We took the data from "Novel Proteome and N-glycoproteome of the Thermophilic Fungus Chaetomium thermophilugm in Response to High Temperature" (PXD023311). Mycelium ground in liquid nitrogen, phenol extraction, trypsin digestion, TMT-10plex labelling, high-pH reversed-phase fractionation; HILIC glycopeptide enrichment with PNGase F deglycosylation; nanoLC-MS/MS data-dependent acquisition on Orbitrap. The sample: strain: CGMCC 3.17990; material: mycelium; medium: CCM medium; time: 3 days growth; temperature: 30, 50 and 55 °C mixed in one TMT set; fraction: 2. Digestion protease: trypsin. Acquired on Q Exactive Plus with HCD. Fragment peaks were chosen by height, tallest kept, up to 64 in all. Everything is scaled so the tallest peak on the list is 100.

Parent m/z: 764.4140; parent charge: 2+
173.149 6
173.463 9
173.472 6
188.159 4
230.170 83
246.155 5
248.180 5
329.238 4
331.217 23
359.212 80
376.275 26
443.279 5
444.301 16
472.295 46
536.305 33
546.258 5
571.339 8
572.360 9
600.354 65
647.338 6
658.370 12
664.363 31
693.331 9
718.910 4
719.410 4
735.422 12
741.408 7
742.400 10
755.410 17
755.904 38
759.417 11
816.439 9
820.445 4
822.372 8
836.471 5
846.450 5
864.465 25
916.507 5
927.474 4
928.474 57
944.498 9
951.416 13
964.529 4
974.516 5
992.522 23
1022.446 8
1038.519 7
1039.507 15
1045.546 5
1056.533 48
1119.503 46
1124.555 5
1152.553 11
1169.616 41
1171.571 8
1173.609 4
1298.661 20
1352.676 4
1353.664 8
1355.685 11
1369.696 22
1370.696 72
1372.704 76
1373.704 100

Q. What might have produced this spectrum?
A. (tmt)-EIQYTQC(cam)K(tmt) [0.99]

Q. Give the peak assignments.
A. 376.275: y1 +K(tmt); 536.305: y2 +C(cam); 664.363: y3 +Q; 928.474: y5 +YT; 1056.533: y6 +Q; 1169.616: y7 +I; 359.212: b1 +(tmt)-E; 472.295: b2 +I; 600.354: b3 +Q; 864.465: b5 +YT; 992.522: b6 +Q; 1152.553: b7 +C(cam); 647.338: y3-NH3; 1038.519: y6-H2O; 1039.507: y6-NH3; 846.450: b5-H2O; 974.516: b6-H2O; 331.217: a1; 444.301: a2; 572.360: a3; 836.471: a5; 964.529: a6; 1124.555: a7; 755.410: precursor-H2O(2+); 755.904: precursor-NH3(2+); 230.170: cleaved tag
Looks chimeric with: (tmt)-VNQSTGQTQPAEEFGNEAR, 3+, precursor 764.70. Ions: 246.155: y2; 443.279: b2; 546.258: y5; 571.339: b3; 658.370: b4; 693.331: y6; 759.417: b5; 816.439: b6; 822.372: y7; 944.498: b7; 951.416: y8; 1022.446: y9; 1045.546: b8; 1119.503: y10; 1173.609: b9